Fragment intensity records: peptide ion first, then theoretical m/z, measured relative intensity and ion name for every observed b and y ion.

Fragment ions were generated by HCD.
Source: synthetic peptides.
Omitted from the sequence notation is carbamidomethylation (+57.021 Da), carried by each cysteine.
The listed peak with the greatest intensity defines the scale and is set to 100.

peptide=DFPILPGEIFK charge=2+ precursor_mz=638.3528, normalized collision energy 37
147.113(9.7) (y1); 263.103(12.0) (b2); 294.181(15.4) (y2); 345.695(3.8) (y6 2+); 360.155(11.6) (b3);
407.265(11.7) (y3); 473.239(1.2) (b4); 507.305(1.2) (y9 2+); 536.308(2.8) (y4); 593.329(7.2) (y5);
690.382(100.0) (y6); 803.466(46.6) (y7); 916.550(9.3) (y8); 1013.603(7.9) (y9)

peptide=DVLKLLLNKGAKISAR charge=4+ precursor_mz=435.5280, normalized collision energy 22
215.103(15.1) (b2); 223.640(6.1) (y4 2+); 246.156(1.0) (y2); 315.526(3.5) (y9 3+); 333.188(14.6) (y3);
351.716(8.9) (y7 2+); 353.221(3.7) (y10 3+); 415.764(4.3) (y8 2+); 428.610(5.9) (y12 3+); 446.272(5.6) (y4);
456.282(3.2) (b4); 469.641(4.1) (b13 3+); 471.308(15.5) (y13 3+); 472.785(14.0) (y9 2+); 509.003(100.0) (y14 3+);
529.327(10.2) (y10 2+); 542.026(1.9) (y15 3+); 569.366(3.0) (b5); 585.870(5.1) (y11 2+); 642.411(10.0) (y12 2+);
647.416(13.3) (b12 2+); 682.450(6.4) (b6); 795.534(1.2) (b7)

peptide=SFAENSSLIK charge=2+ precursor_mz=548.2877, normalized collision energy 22
147.113(7.6) (y1); 235.108(46.6) (b2); 260.197(3.7) (y2); 306.145(12.8) (b3); 373.281(0.9) (y3);
395.719(0.3) (y7 2+); 431.237(10.1) (y8 2+); 435.187(3.6) (b4); 460.313(2.3) (y4); 504.772(7.8) (y9 2+);
547.345(4.5) (y5); 549.230(1.1) (b5); 636.262(0.7) (b6); 661.388(15.8) (y6); 723.294(0.3) (b7);
790.430(24.6) (y7); 836.378(0.9) (b8); 861.468(100.0) (y8); 949.463(2.6) (b9); 1008.536(0.5) (y9)

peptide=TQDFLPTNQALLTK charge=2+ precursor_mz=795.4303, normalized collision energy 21
147.113(2.7) (y1); 230.114(28.1) (b2); 248.160(7.6) (y2); 345.140(21.7) (b3); 361.245(7.9) (y3);
474.329(2.7) (y4); 492.209(29.3) (b4); 493.287(2.6) (y9 2+); 545.366(2.0) (y5); 549.830(0.9) (y10 2+);
605.293(54.4) (b5); 623.364(0.2) (y11 2+); 673.424(1.4) (y6); 680.877(0.8) (y12 2+); 702.346(0.7) (b6);
744.906(1.2) (y13 2+); 803.393(0.5) (b7); 888.515(1.7) (y8); 917.436(0.4) (b8); 985.568(100.0) (y9);
1045.495(0.5) (b9); 1098.652(12.5) (y10); 1116.532(0.7) (b10); 1229.616(1.6) (b11); 1245.720(4.8) (y11);
1342.700(1.5) (b12); 1360.747(12.3) (y12); 1443.748(0.7) (b13)

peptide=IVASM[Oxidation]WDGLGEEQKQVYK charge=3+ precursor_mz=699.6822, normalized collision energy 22
147.113(0.6) (y1); 213.160(29.0) (b2); 284.197(5.7) (b3); 310.176(1.2) (y2); 371.229(0.9) (b4);
397.232(0.2) (y6 2+); 409.245(0.2) (y3); 518.264(0.8) (b5); 526.275(0.2) (y8 2+); 537.303(0.3) (y4);
554.785(0.9) (y9 2+); 611.327(0.3) (y10 2+); 639.838(2.3) (y11 2+); 697.352(2.6) (y12 2+); 704.344(0.5) (b6);
790.391(7.8) (y13 2+); 819.371(0.4) (b7); 863.909(5.2) (y14 2+); 894.435(0.2) (b16 2+); 907.425(18.5) (y15 2+);
922.499(0.2) (y7); 942.943(100.0) (y16 2+); 989.476(0.3) (b9); 992.478(8.3) (y17 2+); 1108.563(0.8) (y9);
1278.669(0.9) (y11)

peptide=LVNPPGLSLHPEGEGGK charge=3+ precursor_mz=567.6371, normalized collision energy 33
131.081(3.3) (y3 2+); 147.113(34.4) (y1); 204.134(6.2) (y2); 213.160(46.9) (b2); 261.156(14.2) (y3);
327.203(17.3) (b3); 337.161(8.1) (y7 2+); 447.220(10.8) (y5); 462.233(3.7) (y9 2+); 505.749(2.8) (y10 2+);
562.291(10.9) (y11 2+); 590.801(14.7) (y12 2+); 639.328(74.5) (y13 2+); 673.315(32.9) (y7); 687.854(100.0) (y14 2+);
744.876(14.7) (y15 2+); 794.410(8.5) (y16 2+); 810.374(9.1) (y8); 923.458(4.4) (y9); 1010.490(6.2) (y10);
1277.648(7.9) (y13)

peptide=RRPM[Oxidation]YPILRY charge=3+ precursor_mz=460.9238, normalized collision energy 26
157.108(7.4) (b2 2+); 182.081(43.3) (y1); 331.205(28.3) (y5 2+); 338.182(10.1) (y2); 360.684(26.2) (b5 2+);
451.266(15.3) (y3); 465.753(45.5) (b7 2+); 522.295(28.2) (b8 2+); 564.350(13.7) (y4); 661.403(100.0) (y5);
824.466(15.1) (y6)

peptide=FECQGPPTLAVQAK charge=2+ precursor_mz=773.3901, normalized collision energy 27
147.113(4.4) (y1); 218.150(10.2) (y2); 277.118(19.6) (b2); 346.208(17.3) (y3); 437.149(23.9) (b3);
445.277(12.5) (y4); 462.779(8.9) (y9 2+); 516.314(14.6) (y5); 555.319(1.3) (y11 2+); 565.208(9.7) (b4);
622.229(18.2) (b5); 629.398(8.1) (y6); 635.335(43.4) (y12 2+); 699.856(1.4) (y13 2+); 730.446(3.0) (y7);
827.499(16.6) (y8); 917.382(1.3) (b8); 924.551(96.3) (y9); 981.573(100.0) (y10); 1030.466(2.4) (b9);
1101.503(3.7) (b10); 1109.631(17.3) (y11); 1200.572(3.6) (b11); 1269.662(8.6) (y12); 1399.667(1.1) (b13)

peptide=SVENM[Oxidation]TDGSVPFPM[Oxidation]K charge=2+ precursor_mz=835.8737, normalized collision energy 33
147.113(3.9) (y1); 187.108(14.0) (b2); 294.148(6.9) (y2); 316.150(3.4) (b3); 391.201(100.0) (y3);
430.193(4.1) (b4); 538.269(7.2) (y4); 577.229(4.3) (b5); 635.322(65.3) (y5); 678.302(0.8) (y12 2+);
734.391(5.9) (y6); 793.303(1.2) (b7); 821.423(1.8) (y7); 850.325(0.8) (b8); 878.444(9.1) (y8);
993.471(8.7) (y9); 1094.519(10.5) (y10); 1241.554(1.6) (y11); 1355.597(0.6) (y12)

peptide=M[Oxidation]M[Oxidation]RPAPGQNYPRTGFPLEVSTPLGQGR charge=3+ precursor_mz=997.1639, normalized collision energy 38
175.119(86.0) (y1); 232.140(16.4) (y2); 314.182(8.2) (y6 2+); 387.175(19.9) (b7 2+); 417.220(28.0) (y4);
627.346(92.3) (y12 2+); 627.357(92.3) (y6); 728.405(16.7) (y7); 815.437(58.1) (y8); 906.492(35.6) (y17 2+);
914.505(77.0) (y9); 1043.548(34.3) (y10); 1156.632(17.7) (y11); 1186.111(70.9) (y22 2+); 1253.685(73.6) (y12);
1270.156(100.0) (y24 2+); 1457.775(13.6) (y14); 1558.822(12.3) (y15)

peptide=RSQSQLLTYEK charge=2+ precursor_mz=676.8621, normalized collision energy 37
147.113(79.7) (y1); 244.140(3.9) (b2); 276.155(54.7) (y2); 294.148(15.4) (b5 2+); 327.179(0.6) (y5 2+);
350.690(22.4) (b6 2+); 372.199(9.0) (b3); 407.233(6.0) (b7 2+); 439.219(44.3) (y3); 457.756(34.6) (b8 2+);
459.231(10.1) (b4); 539.288(0.9) (b9 2+); 540.266(32.1) (y4); 587.290(79.7) (b5); 653.350(8.7) (y5);
700.374(100.0) (b6); 766.435(2.6) (y6); 813.458(55.1) (b7); 914.505(58.2) (b8); 981.525(1.0) (y8);
1077.569(21.7) (b9); 1109.584(0.3) (y9); 1196.616(1.2) (y10); 1206.611(22.0) (b10)

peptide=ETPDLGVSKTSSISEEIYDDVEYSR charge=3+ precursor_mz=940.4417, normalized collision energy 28
175.119(7.0) (y1); 231.098(8.5) (b2); 262.151(6.0) (y2); 425.214(14.8) (y3); 523.725(1.7) (y8 2+);
554.257(17.5) (y4); 556.261(6.0) (b5); 653.325(21.3) (y5); 701.857(5.8) (b14 2+); 712.351(5.6) (b7);
766.378(3.1) (b15 2+); 768.352(25.5) (y6); 830.899(4.8) (b16 2+); 883.379(43.7) (y7); 1046.443(100.0) (y8);
1054.487(7.3) (y18 2+); 1115.558(2.2) (b11); 1133.534(5.5) (b21 2+); 1159.527(29.7) (y9); 1189.074(5.7) (y21 2+);
1202.590(2.2) (b12); 1288.569(17.4) (y10); 1295.114(12.7) (y23 2+); 1315.674(3.4) (b13); 1417.612(5.9) (y11);
1504.644(12.0) (y12); 1660.791(2.8) (b16); 1791.792(2.4) (y15)